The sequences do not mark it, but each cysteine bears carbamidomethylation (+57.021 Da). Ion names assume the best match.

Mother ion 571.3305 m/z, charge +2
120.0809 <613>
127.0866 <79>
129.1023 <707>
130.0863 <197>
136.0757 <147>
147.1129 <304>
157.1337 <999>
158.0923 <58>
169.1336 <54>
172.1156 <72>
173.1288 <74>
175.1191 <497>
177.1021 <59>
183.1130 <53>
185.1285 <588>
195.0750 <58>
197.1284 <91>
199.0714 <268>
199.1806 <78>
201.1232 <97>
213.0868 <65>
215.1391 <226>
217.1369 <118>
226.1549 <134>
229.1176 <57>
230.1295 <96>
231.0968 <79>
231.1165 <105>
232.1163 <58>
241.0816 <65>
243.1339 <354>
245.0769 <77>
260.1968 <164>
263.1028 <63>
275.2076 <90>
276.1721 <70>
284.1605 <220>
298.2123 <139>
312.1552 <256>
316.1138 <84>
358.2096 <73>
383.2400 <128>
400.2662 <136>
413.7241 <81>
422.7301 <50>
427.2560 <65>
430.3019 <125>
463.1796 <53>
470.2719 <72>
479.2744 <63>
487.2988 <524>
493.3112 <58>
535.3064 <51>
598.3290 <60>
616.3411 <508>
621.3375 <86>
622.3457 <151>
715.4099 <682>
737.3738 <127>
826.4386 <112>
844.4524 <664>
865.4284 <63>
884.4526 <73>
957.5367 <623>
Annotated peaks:
m/z 175.12: y1
m/z 400.27: y3
m/z 487.30: y4
m/z 616.34: y5
m/z 715.41: y6
m/z 358.21: y6(2+)
m/z 844.45: y7
m/z 422.73: y7(2+)
m/z 957.54: y8
m/z 479.27: y8(2+)
m/z 185.13: b2
m/z 298.21: b3
m/z 427.26: b4
m/z 158.09: y1-NH3
m/z 383.24: y3-NH3
m/z 470.27: y4-NH3
m/z 598.33: y5-H2O
m/z 826.44: y7-H2O
m/z 413.72: y7-H2O(2+)
m/z 157.13: a2
m/z 201.12: int(EV-CO)
m/z 215.14: int(LE-CO)
m/z 226.15: int(PK)
m/z 229.12: int(EV)
m/z 243.13: int(LE)
Call: AILEVESPKR
Probability correct: 99%
Modified residues: none | Formula: C50H88N14O16 | Share of listed intensity explained: 57% | Bonds covered: 7 of 9 | Species: Treponema denticola | Neutral mass: 1140.646 Da

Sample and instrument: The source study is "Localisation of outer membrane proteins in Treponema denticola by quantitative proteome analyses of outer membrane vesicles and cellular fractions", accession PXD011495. Sample species: Treponema denticola ATCC 35405. Sample details: strain: ATCC 35405. Proteolysis: trypsin. Recorded on Q Exactive.